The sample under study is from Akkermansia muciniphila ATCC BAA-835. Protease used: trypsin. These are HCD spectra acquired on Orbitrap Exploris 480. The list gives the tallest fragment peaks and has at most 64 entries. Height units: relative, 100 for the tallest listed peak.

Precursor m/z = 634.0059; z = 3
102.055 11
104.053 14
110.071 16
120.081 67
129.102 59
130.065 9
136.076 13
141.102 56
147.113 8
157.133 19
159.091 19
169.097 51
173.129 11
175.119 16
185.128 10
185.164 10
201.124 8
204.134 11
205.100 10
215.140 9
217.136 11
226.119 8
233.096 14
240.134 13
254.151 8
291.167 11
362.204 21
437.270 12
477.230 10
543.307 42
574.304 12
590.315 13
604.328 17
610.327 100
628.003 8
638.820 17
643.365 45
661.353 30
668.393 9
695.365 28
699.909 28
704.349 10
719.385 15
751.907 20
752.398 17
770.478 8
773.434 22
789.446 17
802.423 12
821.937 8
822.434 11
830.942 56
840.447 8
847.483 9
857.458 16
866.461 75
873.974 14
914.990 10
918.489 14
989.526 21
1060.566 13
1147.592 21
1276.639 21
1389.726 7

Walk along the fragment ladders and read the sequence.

At charge 3+, a precursor m/z of 634.0059 gives a neutral mass of 1898.996 Da.

With water plus a proton (19.018) as the starting point, the y ladder from the C-terminus reads:
y1 147.113: +128.095 = K
y2 204.134: +57.021 = G
y3 291.167: +87.033 = S
y4 362.204: +71.037 = A
y5 477.230: +115.026 = D
y6 590.315: +113.085 = L/I
y7 661.353: +71.038 = A
y8 789.446: +128.093 = K
y9 918.489: +129.043 = E
y10 989.526: +71.037 = A
y11 1060.566: +71.040 = A
y12 1147.592: +87.026 = S
y13 1276.639: +129.047 = E
y14 1389.726: +113.087 = L/I
Gap between the last y ion and the whole peptide (MH+): 510.28 = a gap, left open

We read the b series from the N-terminus, starting from a proton (1.007):
b2 169.097: +168.090 = a gap (could be A + P, in either order)
b3 240.134: +71.037 = A
b 840.447: +600.313 = a gap, left open

Across the two ladders, b 240.134 to the complement of y 1389.726: 271.15 = a gap, left open

These steps get as far as [168.090]A[271.15]LESAAEKALDASGK, leaving the gaps open. Leu and Ile weigh the same, so both are written L.

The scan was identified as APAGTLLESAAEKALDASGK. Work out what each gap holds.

168.090: AP, 168.090 by calculation
271.15: GTL, 271.153 by calculation
The peptide's calculated mass is 1898.995 Da.

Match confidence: 99%
Peak identities:
Imm-E 102.055
y1-18 129.102
a2 141.102
y1 147.113
internal AL-28 157.133
b2 169.097
internal AL 185.128
y2 204.134
internal TL 215.140
internal PAG 226.119
b3 240.134
y3 291.167
y4 362.204
y5 477.230
y12^2 574.304
y6 590.315
y19^3 610.327
p-18^3 628.003
y13^2 638.820
y7 661.353
y14^2 695.365
y15^2 751.907
y8 789.446
y17-18^2 821.937
b9-18 822.434
y17^2 830.942
b9 840.447
y18-18^2 857.458
y18^2 866.461
y19^2 914.990
y9 918.489
y10 989.526
y11 1060.566
y12 1147.592
y13 1276.639
y14 1389.726